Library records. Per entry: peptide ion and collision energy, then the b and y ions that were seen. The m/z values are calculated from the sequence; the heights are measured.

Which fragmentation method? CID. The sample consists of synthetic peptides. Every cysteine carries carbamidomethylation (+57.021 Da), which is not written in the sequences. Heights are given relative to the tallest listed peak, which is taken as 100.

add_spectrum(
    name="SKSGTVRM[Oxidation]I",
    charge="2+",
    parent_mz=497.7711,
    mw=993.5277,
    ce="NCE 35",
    mass=[216.134, 303.166, 360.188, 432.224, 435.238, 454.255, 461.235, 534.307, 560.304, 635.354, 692.376, 716.405, 779.408],
    int=[26, 6, 2, 11, 5, 6, 3, 8, 2, 7, 22, 8, 100],
    assignment=["b2", "b3", "b4", "b8++", "y3", "y8++", "b5", "y4", "b6", "y5", "y6", "b7", "y7"]
)

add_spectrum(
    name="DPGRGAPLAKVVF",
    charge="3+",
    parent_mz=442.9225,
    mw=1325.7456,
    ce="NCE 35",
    mass=[166.086, 213.087, 242.119, 265.155, 277.638, 282.181, 326.164, 364.223, 382.706, 387.250, 418.225, 422.768, 426.210, 482.272, 492.318, 529.329, 531.806, 554.268, 557.840, 563.355, 581.341, 606.367, 676.439, 764.405, 773.492, 835.442],
    int=[13, 3, 2, 2, 27, 2, 29, 1, 37, 100, 7, 15, 4, 2, 6, 2, 7, 39, 27, 33, 44, 2, 8, 1, 17, 2],
    assignment=["y1", "b2", "b5++", "y2", "b6++", "y5++", "b7++", "y3", "b8++", "y7++", "b9++", "y8++", "b4", "b10++", "y4", "y10++", "b11++", "b6", "y11++", "y5", "b12++", "y12++", "y6", "b8", "y7", "b9"]
)

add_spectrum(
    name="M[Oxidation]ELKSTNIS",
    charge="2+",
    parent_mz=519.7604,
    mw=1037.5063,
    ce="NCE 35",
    mass=[219.134, 277.085, 390.169, 410.697, 467.239, 649.352, 706.344, 762.436, 820.387, 933.471],
    int=[3, 4, 6, 16, 100, 4, 2, 5, 25, 2],
    assignment=["y2", "b2", "b3", "b7++", "b8++", "y6", "b6", "y7", "b7", "b8"]
)

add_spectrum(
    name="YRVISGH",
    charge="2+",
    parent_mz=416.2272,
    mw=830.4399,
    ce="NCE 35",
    mass=[156.077, 213.098, 300.130, 320.172, 334.696, 338.692, 512.283, 532.324, 619.356, 676.378],
    int=[54, 13, 24, 14, 2, 2, 14, 31, 16, 100],
    assignment=["y1", "y2", "y3", "b2", "y6++", "b6++", "y5", "b4", "b5", "b6"]
)

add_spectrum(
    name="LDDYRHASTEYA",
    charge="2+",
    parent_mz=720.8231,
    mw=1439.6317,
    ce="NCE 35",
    mass=[253.118, 344.145, 382.161, 436.206, 479.723, 483.209, 507.209, 530.246, 549.254, 570.241, 594.768, 606.768, 641.278, 663.310, 664.281, 676.299, 778.337, 800.369, 871.406, 934.438, 958.438, 1059.485, 1097.501, 1188.528],
    int=[6, 3, 2, 2, 4, 3, 1, 6, 12, 4, 73, 26, 3, 11, 12, 100, 6, 10, 27, 3, 11, 5, 3, 14],
    assignment=["y2", "b3", "y3", "b7++", "b8++", "y4", "b4", "b9++", "y9++", "y5", "b10++", "y10++", "y6", "b5", "y11++", "b11++", "y7", "b6", "b7", "y8", "b8", "b9", "y9", "b10"]
)